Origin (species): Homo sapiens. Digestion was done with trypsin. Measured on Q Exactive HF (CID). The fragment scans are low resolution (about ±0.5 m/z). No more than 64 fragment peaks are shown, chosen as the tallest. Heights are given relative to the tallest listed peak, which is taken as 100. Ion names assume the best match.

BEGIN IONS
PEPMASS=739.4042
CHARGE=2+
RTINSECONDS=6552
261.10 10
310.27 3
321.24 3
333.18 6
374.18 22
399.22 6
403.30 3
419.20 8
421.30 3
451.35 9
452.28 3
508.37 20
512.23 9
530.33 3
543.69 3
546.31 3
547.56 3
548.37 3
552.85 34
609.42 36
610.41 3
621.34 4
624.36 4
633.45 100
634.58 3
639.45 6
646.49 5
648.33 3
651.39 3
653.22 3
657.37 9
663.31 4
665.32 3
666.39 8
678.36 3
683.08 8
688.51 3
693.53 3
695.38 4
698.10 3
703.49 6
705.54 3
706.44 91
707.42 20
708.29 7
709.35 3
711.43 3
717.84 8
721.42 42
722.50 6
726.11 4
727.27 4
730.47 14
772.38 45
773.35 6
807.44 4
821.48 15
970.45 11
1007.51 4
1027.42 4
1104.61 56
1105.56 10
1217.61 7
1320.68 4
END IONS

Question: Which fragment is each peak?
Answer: 451.35 is y(1) +K[TMTpro] | 508.37 is y(2) +G | 609.42 is y(3) +T | 706.44 is y(4) +P | 821.48 is y(5) +D | 1007.51 is y(6) +W | 1104.61 is y(7) +P | 552.85 is y(7)(2+) | 1217.61 is y(8) +L | 683.08 is y(9)(2+) +M[Oxidation] | 261.10 is b(2) +IM[Oxidation] | 374.18 is b(3) +L | 657.37 is b(5) +PW | 772.38 is b(6) +D | 970.45 is b(8) +PT | 1027.42 is b(9) +G | 688.51 is y(4)-H2O | 639.45 is b(5)-H2O | 730.47 is precursor-H2O(2+) | 452.28 is y(1) M+1 | 610.41 is y(3) M+1 | 707.42 is y(4) M+1 | 773.35 is b(6) M+1 | 1105.56 is y(7) M+1

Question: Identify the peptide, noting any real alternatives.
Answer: IM[Oxidation]LPWDPTGK[TMTpro] (prob. 99%)

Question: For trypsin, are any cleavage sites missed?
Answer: Zero.

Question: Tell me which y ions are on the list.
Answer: y1, y2, y3, y4, y5, y6, y7, y8 and y9.

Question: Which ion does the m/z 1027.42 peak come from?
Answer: The peak at m/z 1027.42 is assigned to b(9), which represents the first 9 residues (IMLPWDPTG), charge 1+.